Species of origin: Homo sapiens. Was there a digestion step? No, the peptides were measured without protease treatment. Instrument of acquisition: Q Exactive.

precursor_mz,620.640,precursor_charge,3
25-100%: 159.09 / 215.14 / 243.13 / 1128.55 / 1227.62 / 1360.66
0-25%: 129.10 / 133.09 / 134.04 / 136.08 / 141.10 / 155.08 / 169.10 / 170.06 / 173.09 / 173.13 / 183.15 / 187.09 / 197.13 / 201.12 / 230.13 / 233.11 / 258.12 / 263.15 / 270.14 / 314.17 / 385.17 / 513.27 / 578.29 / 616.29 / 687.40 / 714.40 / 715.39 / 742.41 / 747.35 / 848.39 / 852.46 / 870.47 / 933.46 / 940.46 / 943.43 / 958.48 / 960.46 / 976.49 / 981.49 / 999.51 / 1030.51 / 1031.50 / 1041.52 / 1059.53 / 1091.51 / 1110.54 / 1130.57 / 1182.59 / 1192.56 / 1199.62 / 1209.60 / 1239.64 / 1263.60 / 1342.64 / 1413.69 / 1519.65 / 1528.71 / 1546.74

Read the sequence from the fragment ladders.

Taking the precursor at m/z 620.640 with its charge of 3+, we get a neutral mass of 1858.898 Da.

Take water plus a proton (19.018) as the start and read the y series from the C-terminus:
y1 134.04: +115.02 = D
y2 233.11: +99.07 = V
y? 747.35: +514.24 = a gap, not read here
y? 848.39: +101.04 = T
y? 976.49: +128.10 = K
y? 1091.51: +115.02 = D
y? 1192.56: +101.05 = T
y? 1263.60: +71.04 = A
y? 1360.66: +97.06 = P
y? 1546.74: +186.08 = W
The last y ion falls 313.17 short of MH+, which corresponds to a gap, not read here

b ladder, starting at 1.007 for a proton, read from the N-terminus:
b2 243.13: +242.12 = a gap that fits E + L/I, or K + N (order open)
b3 314.17: +71.04 = A

From these steps alone: <242.12>AWPATDKT<514.24>VD.

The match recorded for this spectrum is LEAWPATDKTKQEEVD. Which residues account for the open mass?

LE weighs 242.127, for the gap of 242.12.
KQEE weighs 514.239, for the gap of 514.24.
The peptide's calculated mass is 1858.895 Da.

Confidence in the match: 0.99
Annotation: y1 +D at 134.04, y2 +V at 233.11, y6 at 747.35, y7 +T at 848.39, y8 +K at 976.49, y9 +D at 1091.51, y10 +T at 1192.56, y11 +A at 1263.60, y12 +P at 1360.66, y13 +W at 1546.74, b2 +LE at 243.13, b3 +A at 314.17, y8-H2O at 958.48, y12-H2O at 1342.64, y13-H2O at 1528.71, a2 at 215.14, PA-CO internal at 141.10, AT-H2O internal at 155.08, PA internal at 169.10, AT internal at 173.09, AW-CO internal at 230.13, AW internal at 258.12, PAT internal at 270.14, PATD internal at 385.17, PATDK internal at 513.27, immonium W at 159.09